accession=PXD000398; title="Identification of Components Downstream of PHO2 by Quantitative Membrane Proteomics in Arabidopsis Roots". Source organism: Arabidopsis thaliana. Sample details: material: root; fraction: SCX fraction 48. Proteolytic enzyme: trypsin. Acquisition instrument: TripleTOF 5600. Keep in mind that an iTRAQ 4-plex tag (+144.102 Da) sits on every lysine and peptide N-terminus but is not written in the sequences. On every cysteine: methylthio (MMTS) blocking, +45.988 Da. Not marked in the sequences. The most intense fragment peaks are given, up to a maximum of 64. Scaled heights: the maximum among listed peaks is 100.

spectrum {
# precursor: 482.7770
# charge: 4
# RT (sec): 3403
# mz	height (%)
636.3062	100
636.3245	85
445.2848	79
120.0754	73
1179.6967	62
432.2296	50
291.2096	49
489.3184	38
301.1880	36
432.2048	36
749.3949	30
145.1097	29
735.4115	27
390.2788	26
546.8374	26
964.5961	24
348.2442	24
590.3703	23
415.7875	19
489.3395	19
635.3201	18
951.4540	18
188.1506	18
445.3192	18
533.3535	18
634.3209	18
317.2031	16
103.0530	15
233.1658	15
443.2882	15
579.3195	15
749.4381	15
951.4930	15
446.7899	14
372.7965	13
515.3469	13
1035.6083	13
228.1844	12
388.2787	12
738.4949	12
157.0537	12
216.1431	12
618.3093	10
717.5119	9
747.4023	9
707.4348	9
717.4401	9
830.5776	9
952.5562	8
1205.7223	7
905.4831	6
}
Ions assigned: intact tag at 145.1097, a1 at 188.1506, b1 at 216.1431, y1 at 291.2096, y5++ at 415.7875, b3 at 432.2296, y3 at 445.2848, y6++ at 489.3184, FIK internal at 533.3535, y7++ at 546.8374, b5-H2O at 618.3093, b5 at 636.3062, b6 at 749.3949, y5 at 830.5776, b8 at 951.4540, y8 at 1179.6967
Possible peptides:
1) ATDFGLSDFIKPGK (confidence 0.99)
Modified residues: only the fixed ones | Elemental formula: C81[13C]9H142N19[15N]3O24 | Bond coverage: 9 of 13 | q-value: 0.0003 | Residues the ladder does not order: T2-D3, F4-G5, I10-K11, P12-G13